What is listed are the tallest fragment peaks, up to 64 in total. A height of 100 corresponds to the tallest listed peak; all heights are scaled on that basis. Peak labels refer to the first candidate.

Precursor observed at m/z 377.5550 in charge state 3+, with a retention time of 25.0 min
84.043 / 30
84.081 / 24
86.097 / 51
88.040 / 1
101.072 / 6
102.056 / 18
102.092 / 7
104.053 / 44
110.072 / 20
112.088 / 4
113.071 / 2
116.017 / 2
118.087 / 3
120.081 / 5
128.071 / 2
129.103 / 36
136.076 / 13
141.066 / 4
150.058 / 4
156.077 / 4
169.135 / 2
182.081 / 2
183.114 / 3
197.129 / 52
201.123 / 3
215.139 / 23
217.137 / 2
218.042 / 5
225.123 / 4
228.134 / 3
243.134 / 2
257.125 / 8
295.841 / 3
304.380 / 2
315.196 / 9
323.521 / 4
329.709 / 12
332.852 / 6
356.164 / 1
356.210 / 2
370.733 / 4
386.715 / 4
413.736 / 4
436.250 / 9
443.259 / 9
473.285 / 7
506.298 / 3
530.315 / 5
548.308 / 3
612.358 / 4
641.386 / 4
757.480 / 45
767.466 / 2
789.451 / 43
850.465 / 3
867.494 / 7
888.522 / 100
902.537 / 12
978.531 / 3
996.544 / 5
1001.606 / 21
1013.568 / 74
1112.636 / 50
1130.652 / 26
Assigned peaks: {"888.522": "y7", "1013.568": "b8", "86.097": "Imm-L/I", "757.480": "y6", "104.053": "Imm-M", "1130.652": "prec", "84.081": "Imm-K-NH3", "215.139": "a2", "1001.606": "y8", "102.056": "a1", "436.250": "y7-NH3²⁺", "315.196": "y5²⁺", "443.259": "b7²⁺", "473.285": "y4", "867.494": "b7-H2O", "101.072": "Imm-Q", "996.544": "b8-NH3", "370.733": "y6-NH3²⁺", "112.088": "Imm-R-NH3", "612.358": "y5-NH3", "225.123": "b2-H2O", "118.087": "y1", "228.134": "y2-H2O", "243.134": "b2", "356.164": "b3-H2O"}
Candidates, best first:
1. ELMKRARQV - high, 99%
Molecular formula: C47H87N17O13S
Calculated monoisotopic mass: 1129.6390 Da
Error: +3.7 ppm
Matched intensity: 58%
Bonds covered: 7 of 8
Protein: Structural maintenance of chromosomes protein 5 (SMC5, Q8IY18)
Protein's organism: Homo sapiens

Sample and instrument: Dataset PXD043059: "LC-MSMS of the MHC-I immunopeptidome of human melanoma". The material is from Homo sapiens. Sample details: extract: MHC class I immunoprecipitated peptides. There was no protease digestion in this experiment. Tandem mass spectra were obtained on orbitrap.